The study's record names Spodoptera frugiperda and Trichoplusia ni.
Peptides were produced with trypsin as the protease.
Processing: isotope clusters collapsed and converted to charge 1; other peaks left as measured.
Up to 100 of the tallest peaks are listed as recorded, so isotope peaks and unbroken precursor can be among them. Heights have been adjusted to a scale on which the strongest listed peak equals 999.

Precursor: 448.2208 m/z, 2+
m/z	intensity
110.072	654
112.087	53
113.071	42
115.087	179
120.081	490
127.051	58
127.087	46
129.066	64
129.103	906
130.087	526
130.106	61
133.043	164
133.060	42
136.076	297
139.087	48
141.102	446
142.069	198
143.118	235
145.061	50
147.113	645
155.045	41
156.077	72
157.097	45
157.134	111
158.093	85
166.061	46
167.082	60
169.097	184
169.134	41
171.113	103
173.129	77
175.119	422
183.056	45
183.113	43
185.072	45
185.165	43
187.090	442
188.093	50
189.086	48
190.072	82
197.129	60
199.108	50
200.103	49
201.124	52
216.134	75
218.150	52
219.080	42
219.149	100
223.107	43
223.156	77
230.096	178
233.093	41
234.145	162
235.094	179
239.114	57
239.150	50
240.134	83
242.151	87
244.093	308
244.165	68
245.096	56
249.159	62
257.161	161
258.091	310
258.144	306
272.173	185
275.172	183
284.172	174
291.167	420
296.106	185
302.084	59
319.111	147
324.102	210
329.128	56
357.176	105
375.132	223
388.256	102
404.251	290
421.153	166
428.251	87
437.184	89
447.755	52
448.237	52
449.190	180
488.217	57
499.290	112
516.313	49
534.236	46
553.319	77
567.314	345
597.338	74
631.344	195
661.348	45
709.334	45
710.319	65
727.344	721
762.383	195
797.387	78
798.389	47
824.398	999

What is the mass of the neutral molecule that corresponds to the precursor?
894.427 Da, calculated as (m/z − 1.00728) × 2.

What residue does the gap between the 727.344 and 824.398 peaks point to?
The gap is 97.054, which matches proline (P), residue mass 97.053.

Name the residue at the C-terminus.
That is lysine (K).

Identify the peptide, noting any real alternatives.
APC(cam)YLGSK
Confidence: secure

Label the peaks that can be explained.
y7 824.398 | y1-18 129.103 | y6 727.344 | y1 147.113 | y1-17 130.087 | a2 141.102 | y3 291.167 | y5 567.314 | internal-LGS 258.144 | immonium Y 136.076 | y4 404.251 | b2 169.097 | internal-PC(cam)Y 421.153 | immonium C(cam) 133.043 | y2 234.145 | internal-C(cam)YL 437.184 | internal-LGS-18 240.134 | y2-18 216.134 | y6-17 710.319 | y1-18 iso1 130.106 | b3 329.128 | internal-PC(cam)YL 534.236 | y6-18 709.334

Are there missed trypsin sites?
None present.

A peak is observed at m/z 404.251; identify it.
What appears at m/z 404.251 is y4, namely the last 4 residues (LGSK), charge 1+.